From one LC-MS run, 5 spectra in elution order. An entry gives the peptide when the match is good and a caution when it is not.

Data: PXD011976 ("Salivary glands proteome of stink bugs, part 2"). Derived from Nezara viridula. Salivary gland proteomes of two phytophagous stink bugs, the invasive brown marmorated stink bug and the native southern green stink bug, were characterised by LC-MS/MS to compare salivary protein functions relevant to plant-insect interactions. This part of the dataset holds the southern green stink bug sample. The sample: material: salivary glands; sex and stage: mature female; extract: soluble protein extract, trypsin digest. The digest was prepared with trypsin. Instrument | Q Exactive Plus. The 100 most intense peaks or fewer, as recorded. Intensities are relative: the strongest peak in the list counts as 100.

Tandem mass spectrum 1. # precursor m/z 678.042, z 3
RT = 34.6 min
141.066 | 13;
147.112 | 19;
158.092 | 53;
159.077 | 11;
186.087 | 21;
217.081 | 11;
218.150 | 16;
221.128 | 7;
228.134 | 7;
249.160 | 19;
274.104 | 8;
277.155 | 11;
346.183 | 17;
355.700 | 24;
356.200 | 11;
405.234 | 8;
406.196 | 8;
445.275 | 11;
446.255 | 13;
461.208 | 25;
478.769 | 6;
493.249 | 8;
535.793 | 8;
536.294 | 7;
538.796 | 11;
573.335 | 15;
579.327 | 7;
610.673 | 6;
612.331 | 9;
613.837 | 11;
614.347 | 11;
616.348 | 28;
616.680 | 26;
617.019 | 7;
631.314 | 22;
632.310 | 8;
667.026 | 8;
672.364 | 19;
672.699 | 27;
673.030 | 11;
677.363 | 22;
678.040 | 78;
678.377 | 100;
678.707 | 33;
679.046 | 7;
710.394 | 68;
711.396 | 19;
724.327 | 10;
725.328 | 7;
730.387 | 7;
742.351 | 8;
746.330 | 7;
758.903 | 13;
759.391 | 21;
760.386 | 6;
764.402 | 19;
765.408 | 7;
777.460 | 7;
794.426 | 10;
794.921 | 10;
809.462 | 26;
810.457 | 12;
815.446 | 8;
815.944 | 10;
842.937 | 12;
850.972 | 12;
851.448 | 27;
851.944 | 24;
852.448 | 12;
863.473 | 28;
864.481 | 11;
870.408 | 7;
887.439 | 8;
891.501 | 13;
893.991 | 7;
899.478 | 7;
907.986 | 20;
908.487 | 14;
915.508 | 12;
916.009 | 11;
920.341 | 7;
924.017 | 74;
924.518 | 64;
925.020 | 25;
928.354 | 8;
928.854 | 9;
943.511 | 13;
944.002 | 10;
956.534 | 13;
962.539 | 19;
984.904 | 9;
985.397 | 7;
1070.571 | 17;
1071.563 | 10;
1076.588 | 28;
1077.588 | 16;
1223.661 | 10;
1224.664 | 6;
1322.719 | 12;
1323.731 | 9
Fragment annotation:
mz,ion
147.112,y1
218.150,y2
445.275,y4
573.335,y5
710.394,y6
355.700,y6++
809.462,y7
405.234,y7++
956.534,y8
478.769,y8++
1070.571,y9
535.793,y9++
924.017,y16++
616.348,y16+++
186.087,b2
764.402,b7
863.473,b8
962.539,b9
1076.588,b10
538.796,b10++
1223.661,b11
612.331,b11++
1322.719,b12
730.387,b13++
794.426,b14++
851.448,b15++
907.986,b16++
943.511,b17++
915.508,y16-NH3++
842.937,b15-NH3++
899.478,b16-NH3++
158.092,a2
672.364,p-NH3+++
678.040,p+++
228.134,internal NI
493.249,internal HQNI
579.327,internal PIRPD
356.200,y6++ isotope
536.294,y9++ isotope
616.680,y16+++ isotope
617.019,y16+++ 2nd isotope
672.699,p-NH3+++ isotope
673.030,p-NH3+++ 2nd isotope
678.377,p+++ isotope
678.707,p+++ 2nd isotope
679.046,p+++ 3rd isotope
711.396,y6 isotope
765.408,b7 isotope
851.944,b15++ isotope
852.448,b15++ 2nd isotope
864.481,b8 isotope
908.487,b16++ isotope
916.009,y16-NH3++ isotope
924.518,y16++ isotope
925.020,y16++ 2nd isotope
1077.588,b10 isotope
1224.664,b11 isotope
1323.731,b12 isotope
ID: NAPIRPDVVNFVHQNIAK [99%]
Mods: none
Chemical formula: C91H146N28O25
Calculated mass: 2031.1014 Da
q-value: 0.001
Organism: Nezara viridula

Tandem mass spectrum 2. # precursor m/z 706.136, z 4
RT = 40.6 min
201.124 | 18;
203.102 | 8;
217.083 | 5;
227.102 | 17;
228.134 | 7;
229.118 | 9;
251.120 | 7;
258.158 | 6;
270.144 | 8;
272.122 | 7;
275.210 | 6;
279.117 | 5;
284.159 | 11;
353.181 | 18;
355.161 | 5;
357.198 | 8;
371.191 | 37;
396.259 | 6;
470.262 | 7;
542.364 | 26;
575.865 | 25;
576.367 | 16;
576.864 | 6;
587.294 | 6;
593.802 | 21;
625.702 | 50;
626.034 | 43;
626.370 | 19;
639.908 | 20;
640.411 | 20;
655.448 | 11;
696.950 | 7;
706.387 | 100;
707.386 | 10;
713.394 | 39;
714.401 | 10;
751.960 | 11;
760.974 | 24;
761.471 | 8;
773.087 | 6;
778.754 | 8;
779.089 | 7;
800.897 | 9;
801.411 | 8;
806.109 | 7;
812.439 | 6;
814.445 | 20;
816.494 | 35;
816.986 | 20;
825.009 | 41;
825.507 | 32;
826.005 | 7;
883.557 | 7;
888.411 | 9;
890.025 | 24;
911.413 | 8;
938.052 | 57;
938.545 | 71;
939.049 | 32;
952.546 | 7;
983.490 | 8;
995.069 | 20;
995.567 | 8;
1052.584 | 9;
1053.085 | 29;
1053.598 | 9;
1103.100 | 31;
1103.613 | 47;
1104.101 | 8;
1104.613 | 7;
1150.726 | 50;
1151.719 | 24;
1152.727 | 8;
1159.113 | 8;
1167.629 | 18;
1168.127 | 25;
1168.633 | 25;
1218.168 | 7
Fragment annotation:
mz,ion
275.210,y2
542.364,y5
655.448,y6
883.557,y8
1150.726,y11
575.865,y11++
639.908,y12++
760.974,y14++
825.009,y15++
938.052,y17++
625.702,y17+++
995.069,y18++
1052.584,y19++
1103.100,y20++
1167.629,y21++
778.754,y21+++
751.960,y14-H2O++
816.494,y15-NH3++
1159.113,y21-NH3++
270.144,b3-H2O
371.191,b4-H2O
470.262,b5-H2O
201.124,internal TV
203.102,internal TT
217.083,internal TD
227.102,internal PE
229.118,internal VE
355.161,internal PEQ
396.259,internal IKPG
576.367,y11++ isotope
576.864,y11++ 2nd isotope
626.034,y17+++ isotope
626.370,y17+++ 2nd isotope
640.411,y12++ isotope
761.471,y14++ isotope
779.089,y21+++ isotope
825.507,y15++ isotope
826.005,y15++ 2nd isotope
938.545,y17++ isotope
939.049,y17++ 2nd isotope
995.567,y18++ isotope
1168.127,y21++ isotope
1168.633,y21++ 2nd isotope
ID: VSTTVETDNPEQEIKPGLDLLGPIKK [99%]
Mods: none
Chemical formula: C124H209N31O43
Calculated mass: 2820.5121 Da
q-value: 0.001
Organism: Nezara viridula

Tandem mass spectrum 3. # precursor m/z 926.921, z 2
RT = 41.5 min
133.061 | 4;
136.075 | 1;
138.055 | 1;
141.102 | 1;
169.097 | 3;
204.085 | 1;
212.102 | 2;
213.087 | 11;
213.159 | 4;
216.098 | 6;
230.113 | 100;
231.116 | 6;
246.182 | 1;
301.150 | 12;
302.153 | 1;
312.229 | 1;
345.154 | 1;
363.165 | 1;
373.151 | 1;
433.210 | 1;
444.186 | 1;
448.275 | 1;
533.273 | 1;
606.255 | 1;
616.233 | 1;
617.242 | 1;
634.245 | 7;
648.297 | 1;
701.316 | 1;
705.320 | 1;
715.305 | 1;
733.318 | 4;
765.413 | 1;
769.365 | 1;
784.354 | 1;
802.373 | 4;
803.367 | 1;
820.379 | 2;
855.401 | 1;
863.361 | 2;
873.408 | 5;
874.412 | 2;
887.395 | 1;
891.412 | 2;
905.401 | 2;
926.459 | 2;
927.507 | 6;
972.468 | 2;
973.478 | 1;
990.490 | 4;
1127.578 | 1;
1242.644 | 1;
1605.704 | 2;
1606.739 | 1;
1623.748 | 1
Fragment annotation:
mz,ion
133.061,y1
230.113,y2
301.150,y3
863.361,y9
216.098,b2
363.165,b3
533.273,b5
648.297,b6
820.379,b8
891.412,b9
990.490,b10
1623.748,b17
212.102,y2-H2O
213.087,y2-NH3
345.154,b3-H2O
701.316,b7-H2O
802.373,b8-H2O
803.367,b8-NH3
873.408,b9-H2O
972.468,b10-H2O
1605.704,b17-H2O
141.102,internal AP-CO
169.097,internal AP
433.210,internal FGLD
231.116,y2 isotope
302.153,y3 isotope
874.412,b9-H2O isotope
973.478,b10-H2O isotope
ID: SQFGLDATAVGDEGGFAPN [99%]
Mods: none
Chemical formula: C80H117N21O30
Calculated mass: 1851.8275 Da
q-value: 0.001
Organism: Nezara viridula

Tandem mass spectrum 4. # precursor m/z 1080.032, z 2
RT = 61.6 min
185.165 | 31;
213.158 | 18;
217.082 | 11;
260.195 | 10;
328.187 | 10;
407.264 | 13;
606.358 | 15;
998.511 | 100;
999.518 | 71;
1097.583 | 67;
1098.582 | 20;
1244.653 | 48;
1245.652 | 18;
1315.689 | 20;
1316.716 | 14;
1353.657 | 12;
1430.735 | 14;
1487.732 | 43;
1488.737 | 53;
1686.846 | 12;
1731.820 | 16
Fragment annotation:
mz,ion
260.195,y2
407.264,y3
606.358,y5
998.511,y9
1097.583,y10
1244.653,y11
1315.689,y12
1430.735,y13
1487.732,y14
213.158,b2
328.187,b3
185.165,a2
217.082,internal DT
999.518,y9 isotope
1098.582,y10 isotope
1245.652,y11 isotope
1488.737,y14 isotope
ID: IVDTN(deam)GAGDAFVGGFMAQFIK [80%]; alternatively IVDTNGAGDAFVGGFMAQFIK at M+1 [10%]
Deamidation and a 13C precursor both add about 1 Da.
Organism: Nezara viridula

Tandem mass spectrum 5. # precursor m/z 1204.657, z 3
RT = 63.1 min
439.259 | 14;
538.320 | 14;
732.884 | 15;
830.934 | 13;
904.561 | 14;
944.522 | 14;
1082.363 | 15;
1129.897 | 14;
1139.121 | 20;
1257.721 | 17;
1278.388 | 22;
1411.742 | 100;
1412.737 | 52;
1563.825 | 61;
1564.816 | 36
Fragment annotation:
mz,ion
1411.742,y12
944.522,b9
732.884,b13++
1563.825,b14
830.934,b15++
538.320,internal PLVEV
1412.737,y12 isotope
1564.816,b14 isotope
ID: NVIVAHPVNPPYYVPLVEVVPAPWTEQWVVAK at M+1 [60%]